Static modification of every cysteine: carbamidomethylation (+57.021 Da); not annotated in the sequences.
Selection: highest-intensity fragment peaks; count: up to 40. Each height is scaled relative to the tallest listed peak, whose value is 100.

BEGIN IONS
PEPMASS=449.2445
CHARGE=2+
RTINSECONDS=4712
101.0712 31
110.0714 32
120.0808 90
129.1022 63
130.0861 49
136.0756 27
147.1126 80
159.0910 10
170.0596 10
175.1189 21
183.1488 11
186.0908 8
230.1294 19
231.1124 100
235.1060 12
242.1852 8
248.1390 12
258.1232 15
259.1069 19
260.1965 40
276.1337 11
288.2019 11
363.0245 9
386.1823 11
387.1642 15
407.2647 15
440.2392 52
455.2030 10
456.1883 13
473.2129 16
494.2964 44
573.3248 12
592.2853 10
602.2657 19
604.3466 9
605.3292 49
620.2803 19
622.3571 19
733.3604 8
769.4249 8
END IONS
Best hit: QFQSFLK
P(correct): 99%
Formula: C43H64N10O11; Theoretical neutral mass: 896.4756 Da; Precursor error: -1.3 ppm; Bonds covered: 6 of 6; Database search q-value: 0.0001; From protein: Multimerin-1 (Mmrn1, B2RPV6); Residues: 354-360; Species: Mus musculus; Residues whose order the peaks leave open: none
Assigned peaks:
- a1, 101.0712
- imm F, 120.0808
- y1-H2O, 129.1022
- y1-NH3, 130.0861
- y1, 147.1126
- int. SF, 235.1060
- y2-H2O, 242.1852
- a2, 248.1390
- b2-H2O, 258.1232
- b2-NH3, 259.1069
- y2, 260.1965
- b2, 276.1337
- b3-H2O, 386.1823
- b3-NH3, 387.1642
- y3, 407.2647
- prec-H2O++, 440.2392
- b4-H2O, 473.2129
- y4, 494.2964
- y5-H2O, 604.3466
- y5-NH3, 605.3292
- b5-H2O, 620.2803
- y5, 622.3571
- b6-H2O, 733.3604
- y6, 769.4249

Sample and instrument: Taxonomy: Mus musculus. Sample details: genotype: wild type; material: spleen; extract: integral membrane fraction (carbonate-extracted); time: adult. Digested with trypsin.